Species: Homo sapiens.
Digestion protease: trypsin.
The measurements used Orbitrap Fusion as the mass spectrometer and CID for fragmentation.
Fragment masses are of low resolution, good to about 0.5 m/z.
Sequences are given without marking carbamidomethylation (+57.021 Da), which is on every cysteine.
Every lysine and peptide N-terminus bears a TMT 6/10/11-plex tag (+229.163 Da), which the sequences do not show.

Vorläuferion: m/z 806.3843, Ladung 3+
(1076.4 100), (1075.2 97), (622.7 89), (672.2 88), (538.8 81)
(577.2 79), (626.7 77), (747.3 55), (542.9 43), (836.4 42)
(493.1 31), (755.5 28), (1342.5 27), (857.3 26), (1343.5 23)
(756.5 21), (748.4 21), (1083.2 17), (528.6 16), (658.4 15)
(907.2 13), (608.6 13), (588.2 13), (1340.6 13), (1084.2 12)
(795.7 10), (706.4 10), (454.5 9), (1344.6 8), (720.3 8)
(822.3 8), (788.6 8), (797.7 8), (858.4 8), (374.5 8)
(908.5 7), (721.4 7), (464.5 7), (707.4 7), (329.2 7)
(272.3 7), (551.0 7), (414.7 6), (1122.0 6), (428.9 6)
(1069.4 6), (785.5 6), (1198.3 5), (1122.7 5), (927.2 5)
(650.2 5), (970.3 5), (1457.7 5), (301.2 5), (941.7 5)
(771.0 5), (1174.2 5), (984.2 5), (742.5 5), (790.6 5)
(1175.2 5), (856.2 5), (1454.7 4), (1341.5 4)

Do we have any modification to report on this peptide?
No reportable modification.

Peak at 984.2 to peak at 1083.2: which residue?
A residue mass of 99.1, that of valine (V), matches the observed gap of 99.0.

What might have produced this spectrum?
HYYYAGVCVPACPPNTYR
ID confidence: very strong
Other candidates: nothing close

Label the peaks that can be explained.
1075.2: y9; 622.7: b8++; 672.2: b9++; 747.3: y6; 493.1: b6++; 1342.5: b9; 1343.5: b9 isotope; 748.4: y6 isotope; 1083.2: b7; 907.2: y7; 588.2: y10++; 1084.2: b7 isotope; 454.5: y7++; 720.3: b10++; 1122.0: b17++; 927.2: b5; 650.2: y5; 1174.2: y10; 984.2: b6; 856.2: b4

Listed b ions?
b4, b5, b6, b7, b8, b9, b10 and b17.

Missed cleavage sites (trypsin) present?
There are none.

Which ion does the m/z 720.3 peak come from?
m/z 720.3, ion b10++, the first 10 residues (HYYYAGVCVP), charge 2+.